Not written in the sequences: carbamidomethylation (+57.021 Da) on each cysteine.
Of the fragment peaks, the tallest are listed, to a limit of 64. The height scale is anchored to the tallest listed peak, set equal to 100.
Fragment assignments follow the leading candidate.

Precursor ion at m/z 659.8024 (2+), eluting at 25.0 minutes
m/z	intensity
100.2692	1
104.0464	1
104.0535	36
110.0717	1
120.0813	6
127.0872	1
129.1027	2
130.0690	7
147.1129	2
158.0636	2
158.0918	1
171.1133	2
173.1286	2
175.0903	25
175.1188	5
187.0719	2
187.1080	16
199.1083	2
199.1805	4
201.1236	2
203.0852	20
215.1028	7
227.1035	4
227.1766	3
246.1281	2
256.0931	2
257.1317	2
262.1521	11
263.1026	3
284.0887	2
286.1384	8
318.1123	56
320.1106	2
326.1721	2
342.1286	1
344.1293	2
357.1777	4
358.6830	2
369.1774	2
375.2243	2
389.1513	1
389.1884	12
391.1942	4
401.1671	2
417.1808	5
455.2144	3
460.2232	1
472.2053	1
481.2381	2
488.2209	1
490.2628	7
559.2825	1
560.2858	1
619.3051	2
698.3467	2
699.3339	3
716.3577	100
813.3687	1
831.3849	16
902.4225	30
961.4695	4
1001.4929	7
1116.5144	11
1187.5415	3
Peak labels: y1 +R at 175.1188, y2 +S at 262.1521, y3 +E at 391.1942, y4 +V at 490.2628, y5 +E at 619.3051, y6 +P at 716.3577, y6++ at 358.6830, y7 +D at 831.3849, y8 +A at 902.4225, y9 +V at 1001.4929, y10 +D at 1116.5144, b2 +MA at 203.0852, b3 +D at 318.1123, b4 +V at 417.1808, b5 +A at 488.2209, y1-NH3 at 158.0918, y6-H2O at 698.3467, y6-NH3 at 699.3339, y7-H2O at 813.3687, a2 at 175.0903, a4 at 389.1884, a5 at 460.2232, internal VA at 171.1133, internal AD at 187.0719, internal DV-CO at 187.1080, internal PE-CO at 199.1083, internal DV at 215.1028, internal PE at 227.1035, internal ADV at 286.1384, internal PEV at 326.1721, internal DPE at 342.1286, internal ADVA at 357.1777, internal DVAD at 401.1671, internal PEVE at 455.2144, immonium M at 104.0535
Match: MADVADPEVESR (confidence 99%)
PTMs: none
Explained intensity: 86%
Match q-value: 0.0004
Precursor neutral mass: 1317.590 Da

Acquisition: Enzyme used for proteolysis: trypsin. Precursors were fragmented using HCD.